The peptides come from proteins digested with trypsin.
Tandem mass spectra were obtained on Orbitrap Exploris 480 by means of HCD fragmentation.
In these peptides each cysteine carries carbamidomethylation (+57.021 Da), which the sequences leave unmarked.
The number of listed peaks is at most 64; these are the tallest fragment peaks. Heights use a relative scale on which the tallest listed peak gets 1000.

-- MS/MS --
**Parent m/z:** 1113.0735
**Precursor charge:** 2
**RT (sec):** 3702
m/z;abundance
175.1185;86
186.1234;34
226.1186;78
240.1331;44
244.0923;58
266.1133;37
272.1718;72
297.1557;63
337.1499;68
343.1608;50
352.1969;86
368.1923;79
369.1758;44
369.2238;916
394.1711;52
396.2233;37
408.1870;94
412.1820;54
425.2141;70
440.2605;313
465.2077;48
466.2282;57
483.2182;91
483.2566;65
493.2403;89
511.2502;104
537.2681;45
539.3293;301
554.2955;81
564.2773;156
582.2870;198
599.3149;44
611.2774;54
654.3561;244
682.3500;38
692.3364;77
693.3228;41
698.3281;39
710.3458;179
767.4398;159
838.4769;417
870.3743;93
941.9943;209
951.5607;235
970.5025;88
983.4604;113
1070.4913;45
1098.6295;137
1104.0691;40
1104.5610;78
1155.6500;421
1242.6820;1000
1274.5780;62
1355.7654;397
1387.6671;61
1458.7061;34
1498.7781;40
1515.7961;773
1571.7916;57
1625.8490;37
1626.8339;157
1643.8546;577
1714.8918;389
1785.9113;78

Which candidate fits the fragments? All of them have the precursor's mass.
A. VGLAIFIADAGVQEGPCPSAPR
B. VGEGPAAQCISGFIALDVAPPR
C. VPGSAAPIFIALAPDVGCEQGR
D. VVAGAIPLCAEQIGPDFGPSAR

Answer: B
b and y ion matches: 2 for A, 29 for B, 2 for C and 1 for D.

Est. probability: 99%
Ions assigned: 1242.6820 y12, 369.2238 y3, 1515.7961 y14, 1643.8546 y15, 1155.6500 y11, 838.4769 y8, 1355.7654 y13, 1714.8918 y16, 440.2605 y4, 539.3293 y5, 654.3561 y6, 951.5607 y9, 941.9943 y18++, 582.2870 b7, 710.3458 b8, 767.4398 y7, 1626.8339 y15-NH3, 564.2773 b7-H2O, 1098.6295 y10, 983.4604 b10, 511.2502 b6, 870.3743 b9, 493.2403 b6-H2O, 970.5025 y19++, 352.1969 y3-NH3, 175.1185 y1, 554.2955 a7, 368.1923 int(PAAQ), 1104.5610 prec-NH3++, 226.1186 int(GPA), 692.3364 b8-H2O, 272.1718 y2, 483.2566 a6, 297.1557 int(GPAA), 1274.5780 b13, 1387.6671 b14, 244.0923 int(GEG), 1571.7916 b16, 343.1608 b4, 1070.4913 b11, 240.1331 int(PAA), 693.3228 b8-NH3, 1104.0691 prec-H2O++, 1498.7781 y14-NH3, 682.3500 a8, 1625.8490 y15-H2O, 1458.7061 b15